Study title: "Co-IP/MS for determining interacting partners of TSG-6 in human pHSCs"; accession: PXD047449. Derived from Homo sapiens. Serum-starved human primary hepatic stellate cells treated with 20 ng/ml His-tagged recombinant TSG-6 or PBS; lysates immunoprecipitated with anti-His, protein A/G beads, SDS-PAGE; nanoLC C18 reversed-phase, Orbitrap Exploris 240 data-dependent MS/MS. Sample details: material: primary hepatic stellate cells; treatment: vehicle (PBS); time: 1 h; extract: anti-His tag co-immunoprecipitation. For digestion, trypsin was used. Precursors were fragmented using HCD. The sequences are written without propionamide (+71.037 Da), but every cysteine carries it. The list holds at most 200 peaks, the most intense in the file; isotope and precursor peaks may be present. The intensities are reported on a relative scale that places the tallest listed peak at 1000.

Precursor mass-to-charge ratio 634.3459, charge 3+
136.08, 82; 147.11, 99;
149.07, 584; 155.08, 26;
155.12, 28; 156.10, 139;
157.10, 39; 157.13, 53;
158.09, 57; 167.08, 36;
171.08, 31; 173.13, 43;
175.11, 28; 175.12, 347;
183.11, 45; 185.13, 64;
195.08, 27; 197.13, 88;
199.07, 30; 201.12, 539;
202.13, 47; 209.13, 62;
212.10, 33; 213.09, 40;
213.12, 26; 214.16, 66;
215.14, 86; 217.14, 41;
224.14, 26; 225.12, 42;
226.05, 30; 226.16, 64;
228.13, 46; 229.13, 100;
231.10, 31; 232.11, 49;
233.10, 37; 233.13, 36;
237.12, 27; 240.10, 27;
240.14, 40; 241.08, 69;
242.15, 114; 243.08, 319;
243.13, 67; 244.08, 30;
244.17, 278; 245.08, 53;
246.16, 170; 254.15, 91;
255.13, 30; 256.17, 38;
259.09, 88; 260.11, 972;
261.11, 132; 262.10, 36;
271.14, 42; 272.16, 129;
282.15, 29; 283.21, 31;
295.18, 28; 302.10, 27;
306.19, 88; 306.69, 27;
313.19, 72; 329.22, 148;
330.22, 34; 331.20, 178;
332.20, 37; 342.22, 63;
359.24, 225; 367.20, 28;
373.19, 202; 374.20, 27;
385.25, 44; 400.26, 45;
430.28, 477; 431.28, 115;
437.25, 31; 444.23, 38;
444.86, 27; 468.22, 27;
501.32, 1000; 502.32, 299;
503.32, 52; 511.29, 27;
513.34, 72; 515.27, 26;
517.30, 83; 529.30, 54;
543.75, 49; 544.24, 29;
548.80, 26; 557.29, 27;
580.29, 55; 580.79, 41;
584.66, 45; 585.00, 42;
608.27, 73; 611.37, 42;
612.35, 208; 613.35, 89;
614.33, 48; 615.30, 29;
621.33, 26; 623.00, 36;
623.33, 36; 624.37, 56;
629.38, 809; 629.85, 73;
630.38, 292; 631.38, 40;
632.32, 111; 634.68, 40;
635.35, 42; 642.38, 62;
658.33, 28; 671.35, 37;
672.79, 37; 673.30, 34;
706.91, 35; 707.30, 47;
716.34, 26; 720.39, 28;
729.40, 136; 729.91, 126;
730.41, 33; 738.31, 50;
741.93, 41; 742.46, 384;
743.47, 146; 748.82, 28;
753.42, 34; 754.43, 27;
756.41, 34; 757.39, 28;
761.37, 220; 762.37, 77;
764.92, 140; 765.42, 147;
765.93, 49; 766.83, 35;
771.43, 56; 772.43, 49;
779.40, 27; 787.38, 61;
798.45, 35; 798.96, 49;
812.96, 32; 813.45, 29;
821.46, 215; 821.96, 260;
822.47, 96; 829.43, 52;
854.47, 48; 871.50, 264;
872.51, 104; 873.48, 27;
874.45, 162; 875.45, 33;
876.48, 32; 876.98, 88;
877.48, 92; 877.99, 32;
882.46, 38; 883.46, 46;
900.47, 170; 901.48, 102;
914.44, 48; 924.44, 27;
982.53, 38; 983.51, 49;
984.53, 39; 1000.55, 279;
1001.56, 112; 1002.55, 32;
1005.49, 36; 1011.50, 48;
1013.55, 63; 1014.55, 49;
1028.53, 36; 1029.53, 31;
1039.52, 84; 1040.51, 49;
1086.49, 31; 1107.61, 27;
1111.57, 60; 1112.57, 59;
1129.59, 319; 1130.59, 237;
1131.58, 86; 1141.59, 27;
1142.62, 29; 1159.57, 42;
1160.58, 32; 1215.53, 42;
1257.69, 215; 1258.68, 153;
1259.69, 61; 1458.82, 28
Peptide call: MQLAK[Lactyl]KEEELQAALAR (favoured)
Marked peaks:
175.12 → y1
246.16 → y2
359.24 → y3
430.28 → y4
501.32 → y5
629.38 → y6
742.46 → y7
871.50 → y8
1000.55 → y9
1129.59 → y10
1257.69 → y11
729.40 → y12 2+
764.92 → y13 2+
821.46 → y14 2+
260.11 → b2
373.19 → b3
444.23 → b4
1159.57 → b9
580.29 → b9 2+
158.09 → y1-NH3
229.13 → y2-NH3
342.22 → y3-NH3
612.35 → y6-NH3
854.47 → y8-NH3
982.53 → y9-H2O
983.51 → y9-NH3
1111.57 → y10-H2O
720.39 → y12-H2O 2+
756.41 → y13-NH3 2+
812.96 → y14-NH3 2+
876.48 → y15-H2O 2+
876.98 → y15-NH3 2+
243.08 → b2-NH3
232.11 → a2
1131.58 → a9
157.13 → int. LA-CO
185.13 → int. LA
214.16 → int. QL-CO
215.14 → int. EL-CO
225.12 → int. EL-H2O
231.10 → int. EE-CO
241.08 → int. EE-H2O
242.15 → int. QL
243.13 → int. EL
244.17 → int. AK[Lactyl]-CO
256.17 → int. AAL
259.09 → int. EE
271.14 → int. QAA
272.16 → int. AK[Lactyl]
313.19 → int. QLA
329.22 → int. K[Lactyl]K
385.25 → int. LAK[Lactyl]
400.26 → int. AK[Lactyl]K
513.34 → int. LAK[Lactyl]K
529.30 → int. AK[Lactyl]KE
244.08 → b2-NH3 M+1
261.11 → b2 M+1
330.22 → int. K[Lactyl]K M+1
374.20 → b3 M+1
431.28 → y4 M+1
502.32 → y5 M+1
503.32 → y5 M+2
580.79 → b9 2+ M+1
613.35 → y6-NH3 M+1
630.38 → y6 M+1
631.38 → y6 M+2
729.91 → y12 2+ M+1
730.41 → y12 2+ M+2
743.47 → y7 M+1
765.42 → y13 2+ M+1
765.93 → y13 2+ M+2
821.96 → y14 2+ M+1
822.47 → y14 2+ M+2
872.51 → y8 M+1
1001.56 → y9 M+1
1002.55 → y9 M+2
1112.57 → y10-H2O M+1
1130.59 → y10 M+1
1160.58 → b9 M+1
1258.68 → y11 M+1
1259.69 → y11 M+2